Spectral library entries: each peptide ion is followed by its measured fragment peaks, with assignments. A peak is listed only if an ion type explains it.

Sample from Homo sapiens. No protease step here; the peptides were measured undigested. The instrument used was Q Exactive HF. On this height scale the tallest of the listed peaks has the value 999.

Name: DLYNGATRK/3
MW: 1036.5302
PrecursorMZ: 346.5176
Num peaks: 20
74.061 37 y1++
84.081 297 imm K-NH3
86.097 579 imm L/I
87.056 52 imm N
129.103 155 y1-H2O
130.087 51 y1-NH3
136.076 999 imm Y
201.124 931 a2
211.108 36 b2-H2O
229.119 41 b2
250.119 23 int. YN-CO
278.115 78 int. YN
315.173 25 y6-NH3++
323.686 35 y6++
386.217 24 int. GATR
404.263 117 y3
475.299 41 y4
532.321 475 y5
629.338 93 y6-NH3
646.364 298 y6
Confidence: near certain